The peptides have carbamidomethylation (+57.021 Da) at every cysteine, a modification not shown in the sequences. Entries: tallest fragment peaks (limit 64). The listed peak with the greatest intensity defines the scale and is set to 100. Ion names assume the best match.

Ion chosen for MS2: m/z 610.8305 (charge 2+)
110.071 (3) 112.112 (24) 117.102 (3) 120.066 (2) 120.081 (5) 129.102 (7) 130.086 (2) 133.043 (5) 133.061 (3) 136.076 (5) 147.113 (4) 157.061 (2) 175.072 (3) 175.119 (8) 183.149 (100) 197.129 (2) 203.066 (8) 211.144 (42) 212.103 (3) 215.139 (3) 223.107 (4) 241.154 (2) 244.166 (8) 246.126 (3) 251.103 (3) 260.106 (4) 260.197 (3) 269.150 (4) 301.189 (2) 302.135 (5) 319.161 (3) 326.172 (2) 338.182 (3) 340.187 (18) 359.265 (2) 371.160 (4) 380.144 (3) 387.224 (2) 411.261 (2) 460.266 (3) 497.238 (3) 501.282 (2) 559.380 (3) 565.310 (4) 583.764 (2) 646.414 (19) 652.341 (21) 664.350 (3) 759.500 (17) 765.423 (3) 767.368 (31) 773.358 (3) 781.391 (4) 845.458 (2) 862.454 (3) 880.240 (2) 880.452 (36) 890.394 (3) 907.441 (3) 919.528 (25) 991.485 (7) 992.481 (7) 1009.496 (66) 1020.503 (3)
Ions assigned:
y1 147.113
y2 260.197
y3 359.265
y5 559.380
y6 646.414
y7 759.500
y8 919.528
y8++ 460.266
b2 203.066
b3 302.135
y1-H2O 129.102
y1-NH3 130.086
y9-NH3++ 501.282
a2 175.072
imm(C(cam)) 133.043
Peptide: SDVCISSLVLK
Probability correct: 99%
Theoretical neutral mass: 1219.6482 Da
Mass error: -1.5 ppm
Intensity explained: 18%
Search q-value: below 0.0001
From protein: Microcephalin (MCPH1, Q8NEM0)
Residues: 260-270
Organism: Homo sapiens
Observed mass: 1219.646 Da
Residues the ladder does not order: S1-D2, S7-L8

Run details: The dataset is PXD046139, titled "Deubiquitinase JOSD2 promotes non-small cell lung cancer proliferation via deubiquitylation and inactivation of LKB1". Species of origin: Homo sapiens. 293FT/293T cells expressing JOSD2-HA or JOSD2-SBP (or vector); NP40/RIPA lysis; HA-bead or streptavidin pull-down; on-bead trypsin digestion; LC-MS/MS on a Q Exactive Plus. Sample conditions: material: cell lysate affinity pull-down. Proteins were digested with trypsin. Spectra from Q Exactive Plus, fragmentation method HCD.